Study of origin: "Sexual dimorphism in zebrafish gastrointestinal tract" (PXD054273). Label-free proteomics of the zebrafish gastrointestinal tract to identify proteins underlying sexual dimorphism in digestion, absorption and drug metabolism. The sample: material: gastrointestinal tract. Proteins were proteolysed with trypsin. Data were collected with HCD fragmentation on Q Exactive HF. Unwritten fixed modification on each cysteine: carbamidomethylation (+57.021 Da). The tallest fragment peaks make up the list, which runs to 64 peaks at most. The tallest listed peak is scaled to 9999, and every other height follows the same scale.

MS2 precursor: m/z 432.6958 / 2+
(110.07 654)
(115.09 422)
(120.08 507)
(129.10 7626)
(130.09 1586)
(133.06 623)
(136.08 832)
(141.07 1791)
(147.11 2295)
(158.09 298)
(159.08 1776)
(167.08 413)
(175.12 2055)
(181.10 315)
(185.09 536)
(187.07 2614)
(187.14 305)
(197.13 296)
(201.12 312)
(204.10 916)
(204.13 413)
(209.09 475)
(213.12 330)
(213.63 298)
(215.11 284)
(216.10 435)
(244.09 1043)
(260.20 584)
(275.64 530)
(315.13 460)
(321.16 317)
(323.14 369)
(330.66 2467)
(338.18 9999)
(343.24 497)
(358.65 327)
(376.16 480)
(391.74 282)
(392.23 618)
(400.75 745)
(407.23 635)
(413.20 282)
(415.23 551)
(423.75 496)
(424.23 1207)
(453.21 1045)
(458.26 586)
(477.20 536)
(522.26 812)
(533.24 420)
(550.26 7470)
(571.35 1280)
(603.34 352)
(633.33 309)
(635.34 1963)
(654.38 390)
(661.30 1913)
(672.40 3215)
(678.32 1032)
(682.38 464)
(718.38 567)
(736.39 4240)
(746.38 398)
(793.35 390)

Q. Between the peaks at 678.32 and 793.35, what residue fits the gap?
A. They sit 115.03 apart, and that matches aspartate (D) (residue mass 115.03).

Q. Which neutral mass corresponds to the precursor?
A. Subtract 1.00728 from the m/z and multiply the result by 2: 863.377 Da.

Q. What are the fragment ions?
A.
136.08 Y immonium
158.09 y1-NH3
159.08 a2
175.12 y1
187.07 b2
216.10 internal DQ-CO
244.09 internal DQ
275.64 y4(2+)
315.13 b3
321.16 y2-NH3
330.66 y5-H2O(2+)
338.18 y2
453.21 y3
533.24 y4-NH3
550.26 y4
661.30 y5-NH3
678.32 y5
793.35 y6

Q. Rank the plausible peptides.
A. ADQPDYR [almost certain, 99%]

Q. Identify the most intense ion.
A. What appears at m/z 338.18 is y2, namely the last 2 residues (YR), charge 1+.

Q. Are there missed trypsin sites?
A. Missed sites: 0.